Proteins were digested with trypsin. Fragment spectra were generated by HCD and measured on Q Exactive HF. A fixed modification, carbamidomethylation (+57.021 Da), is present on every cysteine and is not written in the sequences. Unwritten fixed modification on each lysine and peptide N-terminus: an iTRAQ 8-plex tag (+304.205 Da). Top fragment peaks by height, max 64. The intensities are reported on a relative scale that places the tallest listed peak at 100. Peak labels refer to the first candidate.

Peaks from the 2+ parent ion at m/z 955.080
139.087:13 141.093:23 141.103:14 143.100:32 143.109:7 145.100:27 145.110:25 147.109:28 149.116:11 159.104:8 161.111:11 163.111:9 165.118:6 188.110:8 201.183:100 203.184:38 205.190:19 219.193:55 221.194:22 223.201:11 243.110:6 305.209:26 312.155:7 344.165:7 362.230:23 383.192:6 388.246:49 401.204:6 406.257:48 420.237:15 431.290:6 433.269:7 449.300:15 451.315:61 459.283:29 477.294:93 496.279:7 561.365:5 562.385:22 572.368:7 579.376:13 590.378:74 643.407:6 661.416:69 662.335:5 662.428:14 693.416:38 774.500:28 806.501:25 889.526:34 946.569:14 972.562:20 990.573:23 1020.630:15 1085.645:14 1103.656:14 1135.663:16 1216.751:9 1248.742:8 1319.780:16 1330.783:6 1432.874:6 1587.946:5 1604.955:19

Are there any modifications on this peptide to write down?
No, none.

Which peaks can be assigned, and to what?
243.110 is NQ internal, 305.209 is intact tag, 401.204 is AIDT internal, 406.257 is b1, 449.300 is a2, 451.315 is y1, 459.283 is b2-H2O, 477.294 is b2, 561.365 is y2-H2O, 562.385 is a3, 572.368 is b3-H2O, 579.376 is y2, 590.378 is b3, 643.407 is b4-H2O, 661.416 is b4, 693.416 is y3, 774.500 is b5, 806.501 is y4, 889.526 is b6, 946.569 is prec-NH3++, 972.562 is b7-H2O, 990.573 is b7, 1020.630 is y6, 1085.645 is b8-H2O, 1103.656 is b8, 1135.663 is y7, 1216.751 is b9, 1248.742 is y8, 1319.780 is y9, 1330.783 is b10, 1432.874 is y10

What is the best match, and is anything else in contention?
TAIAIDTIINQK
Chance of being right: 0.99

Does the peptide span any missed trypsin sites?
None.

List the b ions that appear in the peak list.
b1, b2, b3, b4, b5, b6, b7, b8, b9 and b10.

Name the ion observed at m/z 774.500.
At m/z 774.500 the ion is b5, which denotes the first 5 residues (TAIAI), charge 1+.

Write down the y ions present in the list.
y1, y2, y3, y4, y6, y7, y8, y9 and y10.